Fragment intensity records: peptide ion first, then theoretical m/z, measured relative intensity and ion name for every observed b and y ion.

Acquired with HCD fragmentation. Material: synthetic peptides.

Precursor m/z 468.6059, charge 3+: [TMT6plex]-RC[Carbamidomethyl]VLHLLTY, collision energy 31
182.08 [10%][y1+]  283.13 [10%][y2+]  379.73 [4%][b4++]  448.26 [100%][b5++]  504.80 [47%][b6++]  561.34 [13%][b7++]  611.87 [2%][b8++]  758.45 [6%][b4+]
895.51 [4%][b5+]

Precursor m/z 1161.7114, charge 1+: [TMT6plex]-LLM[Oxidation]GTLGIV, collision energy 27
343.25 [19%][b1+]  456.34 [34%][b2+]  603.37 [29%][b3+]  660.40 [12%][b4+]  706.38 [4%][y7+]  761.44 [33%][b5+]  819.46 [6%][y8+]  874.53 [59%][b6+]
931.55 [40%][b7+]  1044.63 [100%][b8+]

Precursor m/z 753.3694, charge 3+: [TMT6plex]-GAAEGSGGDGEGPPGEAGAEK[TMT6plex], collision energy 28
358.23 [2%][b2+]  376.28 [12%][y1+]  429.27 [6%][b3+]  494.27 [7%][y8++]  505.32 [16%][y2+]  542.80 [100%][y9++]  558.31 [11%][b4+]  571.31 [35%][y10++]
576.36 [9%][y3+]  615.33 [6%][b5+]  633.38 [40%][y4+]  664.34 [2%][y12++]  702.36 [9%][b6+]  704.41 [41%][y5+]  759.38 [6%][b7+]  778.87 [1%][y15++]
816.40 [6%][b8+]  833.46 [7%][y6+]  890.48 [8%][y7+]  931.43 [14%][b9+]  987.53 [28%][y8+]  1084.58 [8%][y9+]  1117.50 [32%][b11+]  1141.61 [7%][y10+]
1174.52 [46%][b12+]

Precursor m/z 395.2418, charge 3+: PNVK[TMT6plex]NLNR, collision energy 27
175.12 [5%][y1+]  212.10 [26%][b2+]  289.16 [12%][y2+]  311.17 [5%][b3+]  334.72 [12%][b4++]  391.74 [3%][b5++]  402.25 [8%][y3+]  437.28 [42%][y5++]
448.28 [3%][b6++]  486.81 [50%][y6++]  505.30 [1%][b7++]  516.29 [22%][y4+]  543.83 [100%][y7++]

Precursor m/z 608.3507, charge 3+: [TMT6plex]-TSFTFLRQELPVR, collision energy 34
175.12 [82%][y1+]  186.12 [1%][y3++]  274.19 [2%][y2+]  331.22 [7%][b1+]  371.24 [24%][y3+]  418.25 [10%][b2+]  449.27 [3%][y7++]  484.32 [37%][y4+]
505.81 [3%][y8++]  541.81 [17%][b7++]  565.32 [19%][b3+]  579.34 [3%][y9++]  605.84 [6%][b8++]  613.37 [16%][y5+]  629.87 [4%][y10++]  666.37 [40%][b4+]
670.36 [100%][b9++]  703.40 [4%][y11++]  726.91 [68%][b10++]  741.43 [36%][y6+]  746.92 [16%][y12++]  775.43 [33%][b11++]  813.43 [34%][b5+]  824.97 [37%][b12++]
897.53 [1%][y7+]  926.52 [11%][b6+]  1339.72 [2%][b9+]  1452.80 [2%][b10+]

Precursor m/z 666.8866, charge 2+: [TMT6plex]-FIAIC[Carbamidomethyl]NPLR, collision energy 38
175.12 [100%][y1+]  288.20 [3%][y2+]  377.24 [100%][b1+]  385.26 [30%][y3+]  490.32 [47%][b2+]  499.30 [11%][y4+]  561.36 [69%][b3+]  659.33 [15%][y5+]
674.44 [51%][b4+]  772.41 [14%][y6+]  834.47 [25%][b5+]  843.45 [40%][y7+]  948.52 [40%][b6+]  956.53 [39%][y8+]  1045.57 [3%][b7+]  1158.65 [7%][b8+]

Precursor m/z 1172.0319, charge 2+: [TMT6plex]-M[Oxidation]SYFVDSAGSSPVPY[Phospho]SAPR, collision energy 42
175.12 [44%][y1+]  272.17 [100%][y2+]  343.21 [38%][y3+]  377.21 [23%][b1+]  430.24 [28%][y4+]  464.24 [14%][b2+]  627.30 [15%][b3+]  770.32 [87%][y6+]
774.37 [11%][b4+]  869.39 [4%][y7+]  873.44 [5%][b5+]  966.44 [54%][y8+]  988.46 [6%][b6+]  1053.48 [16%][y9+]  1140.51 [13%][y10+]  1146.53 [3%][b8+]
1197.53 [15%][y11+]  1268.57 [12%][y12+]  1355.60 [31%][y13+]  1470.63 [6%][y14+]

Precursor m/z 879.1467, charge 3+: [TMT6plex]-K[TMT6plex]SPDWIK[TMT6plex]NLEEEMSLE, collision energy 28
148.06 [17%][y1+]  261.14 [19%][y2+]  348.18 [10%][y3+]  443.77 [100%][b4++]  587.43 [12%][b1+]  593.36 [27%][b6++]  771.98 [21%][b7++]  829.01 [15%][b8++]
885.55 [19%][b9++]  950.07 [25%][b10++]  1014.59 [15%][b11++]  1079.11 [27%][b12++]  1144.63 [35%][b13++]  1188.15 [44%][b14++]

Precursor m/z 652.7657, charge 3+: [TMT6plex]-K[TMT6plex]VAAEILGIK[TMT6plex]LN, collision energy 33
133.06 [3%][y1+]  246.14 [3%][y2+]  294.22 [4%][b1++]  343.75 [11%][b2++]  379.27 [16%][b3++]  387.26 [1%][y5++]  414.79 [14%][b4++]  443.80 [4%][y6++]
479.31 [100%][b5++]  535.85 [96%][b6++]  592.39 [75%][b7++]  603.40 [22%][y3+]  620.91 [42%][b8++]  677.45 [10%][b9++]  686.50 [1%][b2+]  716.49 [10%][y4+]
773.51 [58%][y5+]  828.57 [3%][b4+]  856.08 [3%][b10++]  886.59 [27%][y6+]  957.61 [8%][b5+]  999.68 [5%][y7+]  1070.70 [5%][b6+]  1128.72 [4%][y8+]
1183.78 [3%][b7+]  1199.76 [3%][y9+]  1240.80 [3%][b8+]

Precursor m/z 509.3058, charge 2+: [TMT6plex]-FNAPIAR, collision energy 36
175.12 [90%][y1+]  246.16 [6%][y2+]  377.24 [15%][b1+]  456.29 [13%][y4+]  491.28 [28%][b2+]  527.33 [13%][y5+]  562.32 [100%][b3+]  641.37 [28%][y6+]
659.37 [10%][b4+]  772.46 [49%][b5+]  843.49 [31%][b6+]